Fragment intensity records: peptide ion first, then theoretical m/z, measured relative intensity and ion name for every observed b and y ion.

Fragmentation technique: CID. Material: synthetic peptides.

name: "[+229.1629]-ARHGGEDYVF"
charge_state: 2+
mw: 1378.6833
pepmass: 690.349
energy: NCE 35
ms2:
  354.7088: 1  # b5²⁺
  419.2301: 8  # b6²⁺
  428.2180: 3  # y3
  457.3084: 3  # b2
  476.7435: 100  # b7²⁺
  543.2449: 3  # y4
  558.2752: 60  # b8²⁺
  594.3674: 26  # b3
  607.8094: 75  # b9²⁺
  651.3888: 2  # b4
  672.2875: 6  # y5
  923.3893: 2  # y8
  952.4798: 3  # b7
  1079.4905: 1  # y9
  1115.5431: 4  # b8

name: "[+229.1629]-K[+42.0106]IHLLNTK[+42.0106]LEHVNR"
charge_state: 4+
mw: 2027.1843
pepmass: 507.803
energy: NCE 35
ms2:
  175.1190: 7  # y1
  200.6415: 1  # b1²⁺
  255.1724: 2  # b4³⁺
  263.1483: 24  # y4²⁺
  289.1619: 17  # y2
  313.1786: 4  # y7³⁺
  325.7130: 100  # b3²⁺
  327.6695: 3  # y5²⁺
  382.2550: 51  # b4²⁺
  384.2116: 6  # y6²⁺
  384.8755: 1  # y9³⁺
  388.2303: 40  # y3
  400.2757: 22  # b1
  421.2658: 5  # b8³⁺
  438.7971: 20  # b5²⁺
  458.9605: 3  # b9³⁺
  460.2649: 4  # y11³⁺
  469.2643: 8  # y7²⁺
  495.8185: 23  # b6²⁺
  513.3598: 21  # b2
  519.7881: 14  # y8²⁺
  525.2892: 59  # y4
  543.6459: 1  # y13³⁺
  546.3423: 37  # b7²⁺
  547.6610: 36  # b11³⁺
  576.8096: 31  # y9²⁺
  580.6838: 10  # b12³⁺
  618.6981: 19  # b13³⁺
  631.3951: 20  # b8²⁺
  633.3517: 88  # y10²⁺
  650.4187: 37  # b3
  654.3318: 37  # y5
  687.9371: 25  # b9²⁺
  689.8937: 45  # y11²⁺
  752.4584: 27  # b10²⁺
  758.4232: 3  # y12²⁺
  763.5027: 4  # b4
  767.4158: 26  # y6
  814.9652: 1  # y13²⁺
  820.9879: 2  # b11²⁺
  876.5869: 4  # b5
  937.5214: 4  # y7
  990.6298: 2  # b6
  1038.5691: 3  # y8
  1091.6775: 4  # b7
  1152.6119: 1  # y9

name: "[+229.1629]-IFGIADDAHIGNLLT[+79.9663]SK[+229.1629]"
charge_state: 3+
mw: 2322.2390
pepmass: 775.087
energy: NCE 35
ms2:
  322.6645: 1  # y3²⁺
  343.2543: 8  # b1
  376.2757: 20  # y1
  379.2065: 1  # y4²⁺
  463.3078: 35  # y2
  490.3227: 4  # b2
  492.7701: 2  # y6²⁺
  521.2808: 2  # y7²⁺
  547.3442: 11  # b3
  577.8228: 4  # y8²⁺
  585.3113: 100  # b9²⁺
  641.8533: 56  # b10²⁺
  644.3218: 12  # y3
  646.3523: 7  # y9²⁺
  660.4282: 17  # b4
  670.3640: 28  # b11²⁺
  681.8708: 45  # y10²⁺
  727.3855: 53  # b12²⁺
  731.4653: 16  # b5
  739.3843: 10  # y11²⁺
  757.4058: 19  # y4
  783.9275: 56  # b13²⁺
  796.8978: 2  # y12²⁺
  832.4163: 6  # y13²⁺
  840.4695: 35  # b14²⁺
  846.4922: 16  # b6
  870.4899: 5  # y5
  888.9584: 1  # y14²⁺
  917.4691: 7  # y15²⁺
  930.9766: 2  # b15²⁺
  961.5192: 52  # b7
  974.4926: 4  # b16²⁺
  984.5328: 6  # y6
  991.0033: 5  # y16²⁺
  1032.5563: 40  # b8
  1041.5543: 80  # y7
  1154.6383: 7  # y8
  1169.6152: 11  # b9

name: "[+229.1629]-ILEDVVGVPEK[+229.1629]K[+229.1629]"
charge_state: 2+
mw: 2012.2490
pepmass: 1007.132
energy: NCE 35
ms2:
  343.2543: 4  # b1
  376.2757: 4  # y1
  456.3383: 4  # b2
  558.3631: 2  # y6²⁺
  585.3809: 7  # b3
  657.4315: 6  # y8²⁺
  700.4079: 40  # b4
  714.9449: 2  # y9²⁺
  733.5336: 10  # y2
  779.4662: 1  # y10²⁺
  799.4763: 22  # b5
  819.4976: 3  # b11²⁺
  836.0083: 5  # y11²⁺
  862.5762: 1  # y3
  898.5447: 30  # b6
  955.5662: 28  # b7
  959.6290: 100  # y4
  1054.6345: 46  # b8
  1058.6974: 9  # y5
  1115.7189: 39  # y6
  1214.7872: 18  # y7
  1280.7300: 3  # b10
  1313.8557: 20  # y8
  1428.8827: 7  # y9
  1557.9252: 4  # y10
  1637.9878: 4  # b11
  1671.0093: 6  # y11

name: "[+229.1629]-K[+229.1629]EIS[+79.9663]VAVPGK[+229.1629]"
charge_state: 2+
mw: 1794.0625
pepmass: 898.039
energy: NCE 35
ms2:
  376.2757: 16  # y1
  433.2972: 2  # y2
  530.3500: 100  # y3
  587.4281: 8  # b1
  629.4184: 11  # y4
  633.3672: 1  # b7²⁺
  700.4555: 10  # y5
  710.4043: 11  # b9²⁺
  716.4707: 7  # b2
  799.5239: 17  # y6
  829.5547: 7  # b3
  966.5223: 2  # y7
  1079.6063: 2  # y8
  1166.6587: 9  # b6
  1265.7271: 67  # b7
  1419.8013: 2  # b9

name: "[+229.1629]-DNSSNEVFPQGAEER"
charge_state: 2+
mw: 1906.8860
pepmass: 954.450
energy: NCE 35
ms2:
  304.1616: 9  # y2
  345.1971: 76  # b1
  433.2041: 3  # y3
  459.2401: 3  # b2
  467.2249: 1  # y8²⁺
  504.2412: 2  # y4
  546.2721: 8  # b3
  561.2627: 16  # y5
  633.3041: 5  # b4
  689.3213: 3  # y6
  725.3339: 2  # y13²⁺
  747.3470: 10  # b5
  782.3553: 1  # y14²⁺
  786.3741: 87  # y7
  876.3896: 43  # b6
  933.4424: 51  # y8
  975.4581: 44  # b7
  1032.5109: 23  # y9
  1122.5265: 77  # b8
  1161.5535: 8  # y10
  1219.5792: 3  # b9
  1275.5964: 7  # y11
  1347.6378: 7  # b10
  1362.6284: 5  # y12
  1404.6593: 4  # b11
  1449.6605: 9  # y13
  1475.6964: 2  # b12
  1563.7034: 100  # y14
  1604.7390: 7  # b13
  1733.7816: 8  # b14

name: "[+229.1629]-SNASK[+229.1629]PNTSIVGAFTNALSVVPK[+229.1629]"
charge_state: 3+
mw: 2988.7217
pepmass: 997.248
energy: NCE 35
ms2:
  376.2757: 13  # y1
  431.2452: 1  # b2
  473.3285: 94  # y2
  502.2823: 1  # b3
  572.3969: 23  # y3
  579.3376: 2  # b7²⁺
  589.3143: 1  # b4
  629.8615: 4  # b8²⁺
  671.4653: 11  # y4
  673.3774: 10  # b9²⁺
  716.9217: 1  # y12²⁺
  729.9195: 26  # b10²⁺
  758.4974: 29  # y5
  779.4537: 21  # b11²⁺
  807.9644: 14  # b12²⁺
  843.4830: 37  # b13²⁺
  871.5814: 21  # y6
  917.0172: 33  # b14²⁺
  942.6185: 9  # y7
  946.5722: 14  # b5
  967.5410: 25  # b15²⁺
  1024.5625: 35  # b16²⁺
  1056.6615: 8  # y8
  1060.0811: 82  # b17²⁺
  1116.6230: 70  # b18²⁺
  1157.6678: 10  # b7
  1160.1390: 44  # b19²⁺
  1201.2146: 63  # y19²⁺
  1209.6733: 27  # b20²⁺
  1259.2075: 100  # b21²⁺
  1304.7776: 6  # y10
  1307.7339: 1  # b22²⁺
  1345.7476: 2  # b9
  1375.8147: 2  # y11
  1432.8362: 6  # y12
  1458.8317: 5  # b10
  1531.9045: 3  # y13
  1557.9000: 6  # b11
  1614.9215: 1  # b12
  1685.9586: 3  # b13
  1833.0271: 1  # b14

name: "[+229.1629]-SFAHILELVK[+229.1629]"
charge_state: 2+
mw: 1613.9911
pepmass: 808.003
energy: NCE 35
ms2:
  317.2022: 13  # b1
  376.2757: 62  # y1
  393.2290: 4  # b5²⁺
  449.7710: 3  # b6²⁺
  464.2707: 26  # b2
  472.3231: 2  # y6²⁺
  475.3441: 31  # y2
  514.2924: 16  # b7²⁺
  535.3077: 50  # b3
  540.8525: 4  # y7²⁺
  570.8344: 5  # b8²⁺
  576.3711: 2  # y8²⁺
  588.4282: 48  # y3
  649.9053: 3  # y9²⁺
  672.3667: 79  # b4
  717.4708: 43  # y4
  785.4507: 100  # b5
  830.5549: 94  # y5
  898.5348: 32  # b6
  943.6389: 51  # y6
  1027.5774: 44  # b7
  1080.6979: 50  # y7
  1140.6615: 34  # b8
  1151.7350: 20  # y8
  1239.7299: 40  # b9
  1298.8033: 8  # y9

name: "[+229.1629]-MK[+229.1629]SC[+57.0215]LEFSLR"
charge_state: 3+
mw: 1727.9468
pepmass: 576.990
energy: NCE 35
ms2:
  175.1190: 7  # y1
  288.2030: 2  # y2
  359.7379: 8  # b2²⁺
  361.2107: 7  # b1
  375.2350: 3  # y3
  403.2539: 5  # b3²⁺
  483.2693: 23  # b4²⁺
  506.2500: 3  # y8²⁺
  522.3035: 40  # y4
  539.8113: 25  # b5²⁺
  604.3326: 100  # b6²⁺
  651.3461: 8  # y5
  677.8668: 43  # b7²⁺
  684.8790: 23  # y9²⁺
  718.4686: 2  # b2
  721.3828: 67  # b8²⁺
  764.4301: 12  # y6
  777.9249: 28  # b9²⁺
  924.4608: 3  # y7
  1011.4928: 7  # y8